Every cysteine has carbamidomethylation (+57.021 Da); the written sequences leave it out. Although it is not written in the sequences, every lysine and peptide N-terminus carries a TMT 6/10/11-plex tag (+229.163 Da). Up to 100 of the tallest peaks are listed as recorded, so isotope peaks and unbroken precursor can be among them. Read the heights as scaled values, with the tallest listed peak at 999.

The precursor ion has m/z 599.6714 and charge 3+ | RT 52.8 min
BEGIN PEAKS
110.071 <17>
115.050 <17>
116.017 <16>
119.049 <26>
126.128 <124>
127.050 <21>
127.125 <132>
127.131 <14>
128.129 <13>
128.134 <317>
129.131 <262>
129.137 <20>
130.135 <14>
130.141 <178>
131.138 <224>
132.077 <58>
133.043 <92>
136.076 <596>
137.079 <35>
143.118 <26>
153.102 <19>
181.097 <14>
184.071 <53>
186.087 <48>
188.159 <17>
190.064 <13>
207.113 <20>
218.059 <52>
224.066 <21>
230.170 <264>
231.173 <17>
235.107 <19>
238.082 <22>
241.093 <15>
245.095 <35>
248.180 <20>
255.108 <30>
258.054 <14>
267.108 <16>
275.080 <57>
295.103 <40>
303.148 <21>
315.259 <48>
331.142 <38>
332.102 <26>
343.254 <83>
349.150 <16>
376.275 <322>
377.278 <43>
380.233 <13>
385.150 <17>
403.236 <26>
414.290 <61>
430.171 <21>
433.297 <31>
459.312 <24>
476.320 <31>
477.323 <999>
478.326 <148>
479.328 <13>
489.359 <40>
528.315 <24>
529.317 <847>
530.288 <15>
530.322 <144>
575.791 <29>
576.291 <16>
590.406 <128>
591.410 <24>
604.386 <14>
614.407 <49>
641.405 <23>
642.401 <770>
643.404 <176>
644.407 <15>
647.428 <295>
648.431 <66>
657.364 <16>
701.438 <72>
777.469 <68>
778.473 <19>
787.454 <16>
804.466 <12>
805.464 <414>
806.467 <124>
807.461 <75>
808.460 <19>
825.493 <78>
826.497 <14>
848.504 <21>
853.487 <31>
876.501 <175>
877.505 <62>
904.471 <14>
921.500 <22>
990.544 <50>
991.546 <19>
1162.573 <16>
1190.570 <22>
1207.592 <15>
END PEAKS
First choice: IADIYANCGITK (firm)
PTMs: only the fixed ones | Elemental formula: C74[13C]8H135N17[15N]2O23S | Theoretical neutral mass: 1795.9908 Da | Mass error: +0.9 ppm | Intensity explained: 87% | Neutral mass: 1795.992 Da
Interpreted peaks: y1 = 376.28, y2 = 477.32, y3 = 590.41, y4 = 647.43, y6 = 921.50, b1 = 343.25, b2 = 414.29, b3 = 529.32, b4 = 642.40, b5 = 805.46, b6 = 876.50, b7 = 990.54, b9 = 1207.59, y2-H2O = 459.31, y6-NH3 = 904.47, b5-H2O = 787.45, b9-NH3 = 1190.57, a1 = 315.26, a4 = 614.41, a5 = 777.47, a6 = 848.50, int(AN) = 186.09, int(CG-CO) = 190.06, int(YA-CO) = 207.11, int(CG) = 218.06, int(YA) = 235.11, int(NC) = 275.08, int(CGI) = 331.14, int(NCG) = 332.10, int(YAN) = 349.15, imm. C(cam) = 133.04, imm. Y = 136.08, whole tag = 230.17, reporter ion = 126.13, reporter ion = 127.13, reporter ion = 127.13, reporter ion = 128.13, reporter ion = 128.13, reporter ion = 129.13, reporter ion = 129.14, reporter ion = 130.14, reporter ion = 130.14, reporter ion = 131.14, imm. Y iso1 = 137.08, whole tag iso1 = 231.17, y1 iso1 = 377.28, y2 iso1 = 478.33, y2 iso2 = 479.33, b3 iso1 = 530.32, y3 iso1 = 591.41, b4 iso1 = 643.40, b4 iso2 = 644.41, y4 iso1 = 648.43, a5 iso1 = 778.47, b5 iso1 = 806.47, b6 iso1 = 877.51, b7 iso1 = 991.55

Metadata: The enzyme used for digestion was trypsin.